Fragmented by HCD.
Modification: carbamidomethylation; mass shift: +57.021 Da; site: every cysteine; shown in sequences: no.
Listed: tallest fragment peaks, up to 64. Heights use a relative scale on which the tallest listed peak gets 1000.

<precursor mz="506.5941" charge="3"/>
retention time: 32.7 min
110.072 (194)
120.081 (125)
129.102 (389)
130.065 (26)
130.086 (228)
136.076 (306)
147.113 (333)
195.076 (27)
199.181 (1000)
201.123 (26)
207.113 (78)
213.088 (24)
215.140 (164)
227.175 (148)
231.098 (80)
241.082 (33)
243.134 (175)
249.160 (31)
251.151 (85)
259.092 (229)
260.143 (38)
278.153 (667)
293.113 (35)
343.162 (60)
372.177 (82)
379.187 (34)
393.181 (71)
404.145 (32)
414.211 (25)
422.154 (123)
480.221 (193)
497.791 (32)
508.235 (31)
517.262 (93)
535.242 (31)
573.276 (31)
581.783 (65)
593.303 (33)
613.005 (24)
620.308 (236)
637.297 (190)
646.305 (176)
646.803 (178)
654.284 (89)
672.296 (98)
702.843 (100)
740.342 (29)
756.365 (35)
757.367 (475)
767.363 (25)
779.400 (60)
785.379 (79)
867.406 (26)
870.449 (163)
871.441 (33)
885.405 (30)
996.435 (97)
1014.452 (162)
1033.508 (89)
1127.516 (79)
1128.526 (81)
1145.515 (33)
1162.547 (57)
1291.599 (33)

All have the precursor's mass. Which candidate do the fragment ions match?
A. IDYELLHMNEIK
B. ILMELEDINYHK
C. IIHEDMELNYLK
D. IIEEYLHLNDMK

Final answer: D, IIEEYLHLNDMK. Matched b and y ions by option: 2 for A, 5 for B, 5 for C and 15 for D.

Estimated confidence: secure
Labelled peaks:
147.113 y1+ +K
278.153 y2+ +M
393.181 y3+ +D
620.308 y5+ +LN
757.367 y6+ +H
379.187 y6++
870.449 y7+ +L
1033.508 y8+ +Y
517.262 y8++
1162.547 y9+ +E
581.783 y9++
1291.599 y10+ +E
646.305 y10++
702.843 y11++ +I
227.175 b2+ +II
129.102 y1-H2O+
130.086 y1-NH3+
260.143 y2-H2O+
740.342 y6-NH3+
637.297 y10-H2O++
199.181 a2+
215.140 internal IE-CO
231.098 internal EE-CO
241.082 internal EE-H2O
243.134 internal IE
251.151 internal LH
259.092 internal EE
293.113 internal EY
343.162 internal LND
372.177 internal IEE
404.145 internal EEY-H2O
414.211 internal YLH
422.154 internal EEY
480.221 internal HLND
535.242 internal IEEY
110.072 Imm-H
136.076 Imm-Y
646.803 y10++ M+1